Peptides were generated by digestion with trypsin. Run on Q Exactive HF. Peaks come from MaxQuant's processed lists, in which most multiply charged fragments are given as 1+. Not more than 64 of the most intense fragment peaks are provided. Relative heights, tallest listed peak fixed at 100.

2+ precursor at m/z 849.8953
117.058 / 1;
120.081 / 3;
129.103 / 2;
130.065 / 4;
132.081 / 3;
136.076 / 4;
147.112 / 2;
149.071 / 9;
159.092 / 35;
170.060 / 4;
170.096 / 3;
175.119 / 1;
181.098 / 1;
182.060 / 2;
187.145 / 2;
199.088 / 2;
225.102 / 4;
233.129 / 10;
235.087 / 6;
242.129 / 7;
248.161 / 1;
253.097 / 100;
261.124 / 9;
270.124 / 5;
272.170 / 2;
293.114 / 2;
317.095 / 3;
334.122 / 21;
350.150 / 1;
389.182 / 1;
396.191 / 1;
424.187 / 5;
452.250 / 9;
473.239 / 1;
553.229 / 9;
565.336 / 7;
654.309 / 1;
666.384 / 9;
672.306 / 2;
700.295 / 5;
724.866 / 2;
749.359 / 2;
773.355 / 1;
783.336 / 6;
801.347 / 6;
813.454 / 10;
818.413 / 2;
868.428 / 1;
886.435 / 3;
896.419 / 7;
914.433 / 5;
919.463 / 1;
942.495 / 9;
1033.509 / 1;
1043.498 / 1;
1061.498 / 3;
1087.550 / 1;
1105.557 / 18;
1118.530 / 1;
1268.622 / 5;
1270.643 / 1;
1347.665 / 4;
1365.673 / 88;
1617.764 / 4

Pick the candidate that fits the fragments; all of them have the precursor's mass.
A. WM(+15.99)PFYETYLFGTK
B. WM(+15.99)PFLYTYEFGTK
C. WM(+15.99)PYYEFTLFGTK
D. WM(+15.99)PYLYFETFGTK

Candidate C: WM(+15.99)PYYEFTLFGTK.

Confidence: very high
Assigned peaks:
120.081  immonium F
129.103  y1-H2O
136.076  immonium Y
147.112  y1
159.092  immonium W
233.129  int. PY-CO
248.161  y2
261.124  int. PY
270.124  b2-CH4SO
293.114  int. YE
334.122  b2
424.187  int. PYY
452.250  y4
553.229  int. PYYE
565.336  y5
666.384  y6
700.295  int. PYYEF
801.347  int. PYYEFT
813.454  y7
942.495  y8
1087.550  y9-H2O
1105.557  y9
1268.622  y10
1347.665  y11-H2O
1365.673  y11